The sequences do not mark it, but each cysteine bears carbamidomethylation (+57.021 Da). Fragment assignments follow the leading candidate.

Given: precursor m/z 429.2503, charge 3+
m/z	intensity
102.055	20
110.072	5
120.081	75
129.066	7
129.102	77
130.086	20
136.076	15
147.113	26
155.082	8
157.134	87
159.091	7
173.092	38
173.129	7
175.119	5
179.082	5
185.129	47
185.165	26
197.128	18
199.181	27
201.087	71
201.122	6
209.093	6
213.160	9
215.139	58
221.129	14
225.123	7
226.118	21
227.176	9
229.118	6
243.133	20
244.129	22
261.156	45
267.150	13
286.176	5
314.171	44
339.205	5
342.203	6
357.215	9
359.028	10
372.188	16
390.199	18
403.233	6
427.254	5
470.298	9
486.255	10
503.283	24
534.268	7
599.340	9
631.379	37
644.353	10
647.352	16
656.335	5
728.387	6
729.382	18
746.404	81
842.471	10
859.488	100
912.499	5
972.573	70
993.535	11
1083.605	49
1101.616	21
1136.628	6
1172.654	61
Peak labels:
102.055 → imm E
129.102 → y(1)-H2O
130.086 → y(1)-NH3
147.113 → y(1)
157.134 → a(2)
173.092 → AE-CO internal
185.129 → b(2)
199.181 → II-CO internal
201.087 → AE internal
201.122 → ID-CO internal
215.139 → EI-CO internal
225.123 → EI-H2O internal
227.176 → II internal
229.118 → ID internal
243.133 → EI internal
244.129 → y(2)-NH3
261.156 → y(2)
286.176 → a(3)
314.171 → b(3)
342.203 → IID internal
357.215 → IDK internal
372.188 → y(3)-H2O
390.199 → y(3)
427.254 → b(4)
470.298 → IIDK internal
486.255 → y(4)-NH3
503.283 → y(4)
631.379 → y(5)
728.387 → y(6)-H2O
729.382 → y(6)-NH3
746.404 → y(6)
859.488 → y(7)
972.573 → y(8)
1083.605 → y(9)-H2O
1101.616 → y(9)
1172.654 → y(10)
Sequence: LAEIIDKIENK
P(correct): 99%
Molecular formula: C57H100N14O19; Precursor mass error: +0.1 ppm; Bonds covered: 10 of 10; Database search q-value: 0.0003; Protein match: Uncharacterized protein (NEMVEDRAFT_v1g248025, A7SXZ3); Location: 193-203; Organism: Nematostella vectensis; Measured neutral mass: 1284.729 Da; Residues whose order the peaks leave open: none

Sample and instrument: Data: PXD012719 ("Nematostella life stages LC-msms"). Sample from Nematostella vectensis. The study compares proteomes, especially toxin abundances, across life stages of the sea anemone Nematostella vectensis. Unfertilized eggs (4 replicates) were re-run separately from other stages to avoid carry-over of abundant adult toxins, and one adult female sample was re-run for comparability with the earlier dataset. Protein cleavage by trypsin. MS instrument: Q Exactive. Note that fragments of known charge are reported as if singly charged.